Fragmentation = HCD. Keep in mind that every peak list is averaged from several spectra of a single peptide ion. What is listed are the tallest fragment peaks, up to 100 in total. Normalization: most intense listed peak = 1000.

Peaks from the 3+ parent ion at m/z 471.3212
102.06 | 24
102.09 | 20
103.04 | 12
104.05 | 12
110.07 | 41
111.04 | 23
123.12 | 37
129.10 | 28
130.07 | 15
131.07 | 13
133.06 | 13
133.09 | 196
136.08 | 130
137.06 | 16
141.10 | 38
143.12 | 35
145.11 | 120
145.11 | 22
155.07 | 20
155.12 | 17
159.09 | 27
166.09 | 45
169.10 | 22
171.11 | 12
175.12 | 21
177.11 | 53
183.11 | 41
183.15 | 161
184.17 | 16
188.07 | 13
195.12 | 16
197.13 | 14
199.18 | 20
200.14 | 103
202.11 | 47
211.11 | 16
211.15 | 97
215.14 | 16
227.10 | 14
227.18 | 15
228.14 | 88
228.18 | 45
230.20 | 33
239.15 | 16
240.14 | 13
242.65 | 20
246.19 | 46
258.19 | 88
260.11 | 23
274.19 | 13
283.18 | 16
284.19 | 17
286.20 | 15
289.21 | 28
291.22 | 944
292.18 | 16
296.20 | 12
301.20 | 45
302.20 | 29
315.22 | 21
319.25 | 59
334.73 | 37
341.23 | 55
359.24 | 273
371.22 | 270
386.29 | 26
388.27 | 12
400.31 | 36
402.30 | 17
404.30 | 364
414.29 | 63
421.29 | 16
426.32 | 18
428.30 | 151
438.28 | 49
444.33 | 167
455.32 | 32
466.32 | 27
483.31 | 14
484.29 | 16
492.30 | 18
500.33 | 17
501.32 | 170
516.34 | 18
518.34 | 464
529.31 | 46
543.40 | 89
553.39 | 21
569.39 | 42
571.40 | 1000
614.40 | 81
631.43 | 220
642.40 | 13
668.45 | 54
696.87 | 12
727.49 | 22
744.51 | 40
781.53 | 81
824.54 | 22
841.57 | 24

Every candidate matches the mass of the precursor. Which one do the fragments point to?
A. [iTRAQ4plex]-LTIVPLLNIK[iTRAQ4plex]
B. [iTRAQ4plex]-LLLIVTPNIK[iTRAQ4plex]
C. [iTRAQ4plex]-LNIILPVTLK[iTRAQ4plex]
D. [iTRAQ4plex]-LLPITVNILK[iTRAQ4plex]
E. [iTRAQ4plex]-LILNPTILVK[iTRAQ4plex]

Chosen: A ([iTRAQ4plex]-LTIVPLLNIK[iTRAQ4plex]).

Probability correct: 0.99
Fragment matches:
| m/z | ion |
|---|---|
| 145.11 | tag ion |
| 183.15 | internal-PL-CO |
| 197.13 | internal-VP |
| 199.18 | internal-LL-CO |
| 200.14 | internal-LN-CO |
| 211.15 | internal-PL |
| 215.14 | internal-TI |
| 227.18 | internal-LL |
| 228.14 | internal-LN |
| 230.20 | a(1) |
| 258.19 | b(1) |
| 274.19 | y(1)-NH3 |
| 291.22 | y(1) |
| 341.23 | b(2)-H2O |
| 359.24 | b(2) |
| 386.29 | y(2)-H2O |
| 404.30 | y(2) |
| 421.29 | y(6)++ |
| 438.28 | internal-PLLN |
| 444.33 | a(3) |
| 500.33 | y(3)-H2O |
| 501.32 | y(3)-NH3 |
| 518.34 | y(3) |
| 543.40 | a(4) |
| 553.39 | b(4)-H2O |
| 571.40 | b(4) |
| 614.40 | y(4)-NH3 |
| 631.43 | y(4) |
| 668.45 | b(5) |
| 727.49 | y(5)-NH3 |
| 744.51 | y(5) |
| 781.53 | b(6) |
| 824.54 | y(6)-NH3 |
| 841.57 | y(6) |